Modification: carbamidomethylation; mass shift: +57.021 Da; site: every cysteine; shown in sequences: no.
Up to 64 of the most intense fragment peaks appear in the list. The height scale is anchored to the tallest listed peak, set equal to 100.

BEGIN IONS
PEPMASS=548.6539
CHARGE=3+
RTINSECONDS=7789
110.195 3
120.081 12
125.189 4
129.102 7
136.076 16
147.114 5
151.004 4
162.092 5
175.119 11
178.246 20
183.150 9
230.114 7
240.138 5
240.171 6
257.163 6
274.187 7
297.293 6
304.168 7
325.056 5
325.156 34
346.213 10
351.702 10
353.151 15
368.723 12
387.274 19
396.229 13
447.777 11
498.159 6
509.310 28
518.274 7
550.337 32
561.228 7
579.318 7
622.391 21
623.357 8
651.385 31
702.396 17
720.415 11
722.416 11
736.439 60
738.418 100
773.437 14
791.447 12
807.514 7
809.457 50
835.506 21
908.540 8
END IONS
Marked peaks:
y1: 175.119
y2: 274.187
y3: 387.274
y4: 550.337
y5: 651.385
y6: 738.418
y7: 809.457
b5: 509.310
b6: 622.391
b7: 736.439
b8: 835.506
y2-NH3: 257.163
y7-H2O: 791.447
y7-H2O 2+: 396.229
y11-H2O 2+: 623.357
a2: 183.150
a8: 807.514
imm. Y: 136.076
Interpretation: LPLGQLNVASTYLVR
Assignment confidence: high
Mods: none; Elemental formula: C75H126N20O21; Calculated monoisotopic mass: 1642.9406 Da; Bond coverage: 10 of 14; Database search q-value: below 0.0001; Protein: Fibronectin type-III domain-containing protein (let-805, Q9UB28); Organism: Caenorhabditis elegans; Observed mass: 1642.940 Da; Order not shown by the fragments: L1-Q5

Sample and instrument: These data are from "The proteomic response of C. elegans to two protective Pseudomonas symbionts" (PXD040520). Species sampled: Caenorhabditis elegans. Sample details: material: whole body; genotype: wild type; treatment: Escherichia coli OP50 (control); time: 12 h post L4 (young adult); medium: peptone-free medium plates. Digestion protease: trypsin. Fragmentation: HCD; instrument: Orbitrap Fusion Lumos.